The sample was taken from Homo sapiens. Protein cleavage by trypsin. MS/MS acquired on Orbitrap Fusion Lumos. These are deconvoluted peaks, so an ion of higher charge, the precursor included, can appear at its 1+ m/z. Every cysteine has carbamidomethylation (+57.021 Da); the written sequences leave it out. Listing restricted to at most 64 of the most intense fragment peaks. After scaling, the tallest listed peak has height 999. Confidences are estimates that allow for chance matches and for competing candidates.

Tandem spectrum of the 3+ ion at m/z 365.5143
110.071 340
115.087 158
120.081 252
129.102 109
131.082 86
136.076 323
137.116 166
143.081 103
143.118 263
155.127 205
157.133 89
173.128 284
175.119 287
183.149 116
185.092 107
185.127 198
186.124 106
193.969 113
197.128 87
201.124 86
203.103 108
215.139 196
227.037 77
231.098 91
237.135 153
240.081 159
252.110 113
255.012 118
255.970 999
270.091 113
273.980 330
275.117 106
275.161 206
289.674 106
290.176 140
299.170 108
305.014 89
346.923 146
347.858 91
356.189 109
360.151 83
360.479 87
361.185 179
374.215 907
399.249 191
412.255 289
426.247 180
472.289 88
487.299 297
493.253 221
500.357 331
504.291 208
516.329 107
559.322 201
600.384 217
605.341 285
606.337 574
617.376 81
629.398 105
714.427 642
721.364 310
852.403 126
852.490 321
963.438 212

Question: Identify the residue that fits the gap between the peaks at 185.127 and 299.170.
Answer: With a residue mass of 114.043, asparagine (N) matches the gap of 114.043.

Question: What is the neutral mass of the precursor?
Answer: The neutral mass is 1093.521 Da, from (m/z − 1.00728) × 3.

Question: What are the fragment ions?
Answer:
ion	m/z
y5	606.34
imm. H	110.07
y6	721.36
y3	412.26
y8-H2O	963.44
y4++	275.16
y1	185.13
a2	215.14
y6++	361.19
y7	852.40
y2	299.17

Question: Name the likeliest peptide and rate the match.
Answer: LEMDGHLNR(+10)
Confidence: 0.99

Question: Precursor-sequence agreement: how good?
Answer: From the calculated m/z, 365.5144, an error of -0.3 ppm follows.

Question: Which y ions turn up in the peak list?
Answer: y1, y2, y3, y4, y5, y6 and y7.

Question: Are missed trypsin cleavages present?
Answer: None.